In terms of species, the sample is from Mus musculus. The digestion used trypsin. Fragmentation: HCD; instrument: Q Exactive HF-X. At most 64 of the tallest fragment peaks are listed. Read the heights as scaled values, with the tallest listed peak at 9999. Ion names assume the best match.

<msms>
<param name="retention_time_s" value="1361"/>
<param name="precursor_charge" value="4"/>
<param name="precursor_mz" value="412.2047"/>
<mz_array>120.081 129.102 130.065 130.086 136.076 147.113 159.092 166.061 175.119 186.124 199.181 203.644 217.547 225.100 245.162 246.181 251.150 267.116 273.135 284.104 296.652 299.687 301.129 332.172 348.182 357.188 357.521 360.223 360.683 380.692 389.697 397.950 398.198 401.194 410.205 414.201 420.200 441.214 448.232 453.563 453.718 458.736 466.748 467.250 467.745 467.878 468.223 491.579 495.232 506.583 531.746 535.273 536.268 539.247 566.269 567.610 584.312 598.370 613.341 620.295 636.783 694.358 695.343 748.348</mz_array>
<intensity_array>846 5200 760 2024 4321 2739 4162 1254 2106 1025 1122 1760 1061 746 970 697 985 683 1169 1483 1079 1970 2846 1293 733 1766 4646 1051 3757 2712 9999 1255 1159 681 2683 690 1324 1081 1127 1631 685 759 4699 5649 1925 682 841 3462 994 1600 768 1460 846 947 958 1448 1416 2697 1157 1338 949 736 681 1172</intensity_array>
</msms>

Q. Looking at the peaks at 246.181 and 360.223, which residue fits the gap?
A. The observed gap, 114.042, agrees with the residue mass of asparagine (N), 114.043.

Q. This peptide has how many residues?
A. It has 13 residues.

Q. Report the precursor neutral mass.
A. Multiplying (m/z − 1.00728) by 4 gives a neutral mass of 1644.790 Da.

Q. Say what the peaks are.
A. y1 +K at 147.113, y2 +V at 246.181, y3 +N at 360.223, y5 +SH at 584.312, y11+++ at 506.583, y12++++ +A at 397.950, b4 at 448.232, b6 +YH at 748.348, b8++ +WQ at 531.746, y1-H2O at 129.102, y1-NH3 at 130.086, y6-H2O at 694.358, y6-NH3 at 695.343, y6-NH3++ at 348.182, y7-NH3++ at 441.214, int YRYH at 620.295, immonium Y at 136.076, immonium W at 159.092, y12++++ isotope at 398.198

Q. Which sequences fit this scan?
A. GAYRYHWQSHNVK (prob. 99%)